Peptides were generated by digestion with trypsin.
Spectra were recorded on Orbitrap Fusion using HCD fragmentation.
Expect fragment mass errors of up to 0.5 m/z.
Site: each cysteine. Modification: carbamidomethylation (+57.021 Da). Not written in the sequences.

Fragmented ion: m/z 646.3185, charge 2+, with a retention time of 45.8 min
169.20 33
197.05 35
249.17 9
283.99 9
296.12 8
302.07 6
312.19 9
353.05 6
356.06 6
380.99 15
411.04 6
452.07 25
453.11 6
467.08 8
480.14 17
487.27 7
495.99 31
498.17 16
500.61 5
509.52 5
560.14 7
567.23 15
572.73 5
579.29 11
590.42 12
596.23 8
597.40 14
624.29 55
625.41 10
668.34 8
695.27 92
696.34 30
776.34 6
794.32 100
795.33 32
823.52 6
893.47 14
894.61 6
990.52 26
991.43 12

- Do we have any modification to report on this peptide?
  Negative.

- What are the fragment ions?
  b3-18 (283.99) | b3 (302.07) | b4-18 (380.99) | b5-18 (480.14) | y10^2+ (495.99) | b5 (498.17) | y5 (567.23) | y12-18^2+ (572.73) | b6-18 (579.29) | b6 (597.40) | y6 (624.29) | y6 iso1 (625.41) | b7 (668.34) | y7 (695.27) | y7 iso1 (696.34) | y8-18 (776.34) | y8 (794.32) | y8 iso1 (795.33) | y9 (893.47) | y9 iso1 (894.61) | y10 (990.52) | y10 iso1 (991.43)

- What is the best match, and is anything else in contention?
  EGDPVVAGTAYGR [0.99]

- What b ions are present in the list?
  b3, b5, b6 and b7.